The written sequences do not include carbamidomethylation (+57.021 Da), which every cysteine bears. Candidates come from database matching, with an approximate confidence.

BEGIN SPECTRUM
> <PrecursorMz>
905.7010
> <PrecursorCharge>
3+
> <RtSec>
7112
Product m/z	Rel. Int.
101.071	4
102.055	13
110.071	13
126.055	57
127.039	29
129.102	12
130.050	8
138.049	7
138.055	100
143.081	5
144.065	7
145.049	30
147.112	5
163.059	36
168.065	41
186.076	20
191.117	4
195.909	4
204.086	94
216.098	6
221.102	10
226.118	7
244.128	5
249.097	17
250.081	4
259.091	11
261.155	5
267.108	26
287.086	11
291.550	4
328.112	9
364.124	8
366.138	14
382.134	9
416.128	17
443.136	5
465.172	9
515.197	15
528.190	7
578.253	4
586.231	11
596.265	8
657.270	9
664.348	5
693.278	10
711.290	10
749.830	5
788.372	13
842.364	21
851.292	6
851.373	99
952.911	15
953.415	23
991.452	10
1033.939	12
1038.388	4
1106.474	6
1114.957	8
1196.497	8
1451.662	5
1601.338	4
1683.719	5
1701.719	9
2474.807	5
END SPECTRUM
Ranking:
1) EHDTLDPDDSLN(+1216.42)K	90%
Explained intensity: 63%
Cleavages seen: 7 of 12
Source protein: Transthyretin-like family protein (Bm829, A0A4E9F302)
Order not shown by the fragments: E1-H2, T4-L5, P7-D9, S10-L11
Labelled peaks: a1 at 102.055 | H immonium at 110.071 | y1-H2O at 129.102 | oxonium HexNAc fragment at 138.055 | oxonium HexNAc fragment at 144.065 | y1 at 147.112 | oxonium HexNAc-2H2O at 168.065 | oxonium HexNAc-H2O at 186.076 | oxonium HexNAc at 204.086 | y2-NH3 at 244.128 | b2-H2O at 249.097 | y2 at 261.155 | b2 at 267.108 | DPD internal at 328.112 | b3-H2O at 364.124 | oxonium HexHexNAc at 366.138 | b3 at 382.134 | DPDD internal at 443.136 | b4-H2O at 465.172 | oxonium Hex2HexNAc at 528.190 | b5-H2O at 578.253 | b5 at 596.265 | b6-H2O at 693.278 | b6 at 711.290 | Y0++ at 749.830 | y7 at 788.372 | Y1++ at 851.373 | Y2++ at 952.911 | Y2++ iso1 at 953.415 | Y3++ at 1033.939 | b9 at 1038.388 | Y4++ at 1114.957

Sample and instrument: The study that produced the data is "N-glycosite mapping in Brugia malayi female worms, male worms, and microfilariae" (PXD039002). The material is from Brugia malayi. Experimental condition: material: whole worms; time: adult male; treatment: PNGase F deglycosylation in 18O water; extract: total tryptic peptides (no enrichment). Enzyme used for proteolysis: trypsin. The mass spectrometer was Q Exactive.